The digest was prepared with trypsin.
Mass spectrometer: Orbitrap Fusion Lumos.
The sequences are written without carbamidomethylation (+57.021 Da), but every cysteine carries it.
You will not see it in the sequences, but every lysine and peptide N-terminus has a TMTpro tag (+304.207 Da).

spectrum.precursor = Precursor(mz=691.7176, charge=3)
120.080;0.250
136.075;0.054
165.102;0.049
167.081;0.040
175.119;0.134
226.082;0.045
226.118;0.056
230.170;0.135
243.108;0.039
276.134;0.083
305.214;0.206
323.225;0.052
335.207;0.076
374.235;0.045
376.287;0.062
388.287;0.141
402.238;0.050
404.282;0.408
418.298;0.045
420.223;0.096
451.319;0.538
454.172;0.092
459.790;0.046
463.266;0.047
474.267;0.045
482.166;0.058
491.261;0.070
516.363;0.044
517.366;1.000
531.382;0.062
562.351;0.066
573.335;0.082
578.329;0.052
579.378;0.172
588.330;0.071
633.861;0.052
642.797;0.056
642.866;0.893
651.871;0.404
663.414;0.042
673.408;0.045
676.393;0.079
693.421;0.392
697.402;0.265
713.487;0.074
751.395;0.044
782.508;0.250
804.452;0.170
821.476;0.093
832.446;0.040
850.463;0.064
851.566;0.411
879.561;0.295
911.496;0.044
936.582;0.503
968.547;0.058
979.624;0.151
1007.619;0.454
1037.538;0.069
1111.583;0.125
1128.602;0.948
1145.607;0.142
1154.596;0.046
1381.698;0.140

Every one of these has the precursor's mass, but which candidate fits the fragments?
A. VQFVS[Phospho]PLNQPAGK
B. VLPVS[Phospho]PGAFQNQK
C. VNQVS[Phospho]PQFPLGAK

Option: B; peptide: VLPVS[Phospho]PGAFQNQK. How many b and y ions match? 3 for A, 8 for B and 5 for C.

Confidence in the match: 0.99
Identified fragments: imm. F (120.08), int. PGA (226.12), int. QN (243.11), int. FQ (276.13), cleaved tag (305.21), a1 (376.29), b1 (404.28), y1 (451.32), b2 (517.37), y2-NH3 (562.35), y2 (579.38), y3-NH3 (676.39), y3 (693.42), b4 (713.49), b5-H3PO4 (782.51), y4-NH3 (804.45), y4 (821.48), b6-H3PO4 (879.56), b7-H3PO4 (936.58), y5 (968.55), b8-H3PO4 (1007.62)